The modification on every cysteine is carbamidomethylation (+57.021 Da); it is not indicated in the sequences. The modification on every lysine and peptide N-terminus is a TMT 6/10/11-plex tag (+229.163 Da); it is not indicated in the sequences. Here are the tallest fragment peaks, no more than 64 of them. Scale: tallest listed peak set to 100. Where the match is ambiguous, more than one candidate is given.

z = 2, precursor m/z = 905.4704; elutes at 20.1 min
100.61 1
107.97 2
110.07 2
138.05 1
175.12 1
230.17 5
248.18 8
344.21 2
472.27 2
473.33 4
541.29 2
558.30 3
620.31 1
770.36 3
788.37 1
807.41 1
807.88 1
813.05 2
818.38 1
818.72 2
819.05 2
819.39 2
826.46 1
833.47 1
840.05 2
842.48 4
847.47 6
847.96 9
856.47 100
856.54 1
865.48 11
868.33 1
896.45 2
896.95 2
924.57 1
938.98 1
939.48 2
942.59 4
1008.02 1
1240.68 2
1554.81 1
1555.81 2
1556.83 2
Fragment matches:
m/z 473.33: y2
m/z 942.59: y6
m/z 344.21: b1
m/z 472.27: b2
m/z 868.33: b5
m/z 924.57: y6-H2O
m/z 1240.68: y9-H3PO4
m/z 541.29: b3-H3PO4
m/z 770.36: b5-H3PO4
m/z 620.31: b9-H3PO4++
m/z 856.47: p-H3PO4++
m/z 896.45: p-H2O++
m/z 896.95: p-NH3++
m/z 230.17: whole tag
Putative IDs: {"NQS[+79.9663]NDELARPK": 0.98}
Mods: phosphorylation on S3
Formula: C67[13C]8H127N20[15N]2O27P
Error: +4.1 ppm
Matched intensity: 63%
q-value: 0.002
Protein: F-BAR domain only protein 2 (fcho2, Q502I9)
Precursor neutral mass: 1808.926 Da

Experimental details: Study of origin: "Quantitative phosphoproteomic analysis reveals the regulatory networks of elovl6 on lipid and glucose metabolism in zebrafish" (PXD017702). Organism(s): Danio rerio. Conditions of this sample: material: liver; extract: IMAC phosphopeptide enrichment; tmt mix: wild type and elovl6 knockout livers. Digestion protease: trypsin. Instrument and fragmentation method: Q Exactive Plus, HCD.